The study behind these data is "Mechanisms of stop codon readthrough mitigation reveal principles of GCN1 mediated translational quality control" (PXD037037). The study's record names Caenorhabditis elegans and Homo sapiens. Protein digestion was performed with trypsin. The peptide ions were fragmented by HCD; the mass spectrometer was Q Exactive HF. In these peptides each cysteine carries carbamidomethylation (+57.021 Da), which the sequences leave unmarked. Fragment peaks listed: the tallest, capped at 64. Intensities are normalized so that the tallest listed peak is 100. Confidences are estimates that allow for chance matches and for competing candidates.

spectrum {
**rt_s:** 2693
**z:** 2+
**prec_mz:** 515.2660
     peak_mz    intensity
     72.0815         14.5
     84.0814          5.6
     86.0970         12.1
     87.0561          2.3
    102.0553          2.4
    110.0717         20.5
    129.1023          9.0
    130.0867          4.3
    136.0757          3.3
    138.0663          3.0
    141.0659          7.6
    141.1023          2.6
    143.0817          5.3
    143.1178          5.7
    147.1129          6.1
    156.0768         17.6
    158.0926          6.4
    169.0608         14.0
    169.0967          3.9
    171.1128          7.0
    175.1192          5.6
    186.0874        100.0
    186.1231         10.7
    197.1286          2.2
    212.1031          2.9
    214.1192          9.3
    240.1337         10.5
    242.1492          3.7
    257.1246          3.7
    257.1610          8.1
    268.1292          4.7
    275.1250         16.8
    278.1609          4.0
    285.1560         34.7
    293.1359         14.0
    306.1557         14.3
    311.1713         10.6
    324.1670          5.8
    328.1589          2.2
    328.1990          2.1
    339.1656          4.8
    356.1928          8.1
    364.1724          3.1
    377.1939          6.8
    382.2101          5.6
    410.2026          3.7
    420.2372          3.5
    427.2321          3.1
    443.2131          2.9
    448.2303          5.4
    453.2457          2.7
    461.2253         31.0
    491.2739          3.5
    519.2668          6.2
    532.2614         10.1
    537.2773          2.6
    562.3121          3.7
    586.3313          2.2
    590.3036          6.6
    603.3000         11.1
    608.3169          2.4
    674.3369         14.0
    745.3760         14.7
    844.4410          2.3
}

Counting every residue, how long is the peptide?
A total of 11 residues.

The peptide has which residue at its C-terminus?
It is histidine (H).

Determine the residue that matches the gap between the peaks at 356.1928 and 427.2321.
Gap 71.0393: alanine (A), residue mass 71.0371.

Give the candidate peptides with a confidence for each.
ANVAAAAPAHH, 99%

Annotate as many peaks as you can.
72.08 is immonium V; 87.06 is immonium N; 110.07 is immonium H; 138.07 is y1-H2O; 141.10 is internal-AP-CO; 143.08 is internal-AA; 143.12 is internal-VA-CO; 156.08 is y1; 158.09 is a2; 169.06 is b2-NH3; 169.10 is internal-AP; 171.11 is internal-VA; 186.09 is b2; 186.12 is internal-NV-CO; 214.12 is internal-NV; 240.13 is internal-AAP; 242.15 is internal-VAA; 257.16 is a3; 268.13 is b3-NH3; 275.13 is y2-H2O; 285.16 is b3; 293.14 is y2; 306.16 is internal-PAH; 311.17 is internal-AAAP; 328.20 is a4; 339.17 is b4-NH3; 356.19 is b4; 364.17 is y3; 377.19 is internal-APAH; 410.20 is b5-NH3; 427.23 is b5; 443.21 is y4-H2O; 461.23 is y4; 532.26 is y5; 603.30 is y6; 674.34 is y7; 745.38 is y8; 844.44 is y9

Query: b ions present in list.
b2, b3, b4 and b5.

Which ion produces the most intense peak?
That peak, m/z 186.0874, is b2: the first 2 residues (AN), charge 1+.

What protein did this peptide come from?
ATP synthase subunit e, mitochondrial (CELE_F44E5.1, Q9XU97, Caenorhabditis elegans), residues 68 to 78.

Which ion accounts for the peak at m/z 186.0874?
Assignment for m/z 186.0874: b2, i.e. the first 2 residues (AN), charge 1+.